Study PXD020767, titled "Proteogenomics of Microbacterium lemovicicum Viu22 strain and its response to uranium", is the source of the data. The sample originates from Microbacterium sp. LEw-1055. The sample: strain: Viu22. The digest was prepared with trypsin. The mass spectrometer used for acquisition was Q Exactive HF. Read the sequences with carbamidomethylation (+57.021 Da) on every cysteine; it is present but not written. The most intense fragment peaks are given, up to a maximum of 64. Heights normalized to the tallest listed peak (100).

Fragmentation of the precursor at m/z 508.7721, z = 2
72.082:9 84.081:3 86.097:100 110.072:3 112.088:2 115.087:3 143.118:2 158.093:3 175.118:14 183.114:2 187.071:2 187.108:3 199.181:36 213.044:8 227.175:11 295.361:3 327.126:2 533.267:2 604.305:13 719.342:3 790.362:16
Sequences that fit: {"LIADASAAER": 0.99}
Modifications: none
Molecular formula: C42H73N13O16
Precursor mass error: -0.2 ppm
Explained intensity: 83%
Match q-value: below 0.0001
Observed mass: 1015.530 Da
Order not fixed by the main ion series: A3-D4, S6-E9
Peak annotations:
m/z 86.097: immonium L/I
m/z 112.088: immonium R-NH3
m/z 158.093: y1-NH3
m/z 175.118: y1
m/z 187.071: internal AD
m/z 199.181: a2
m/z 227.175: b2
m/z 533.267: y5
m/z 604.305: y6
m/z 790.362: y8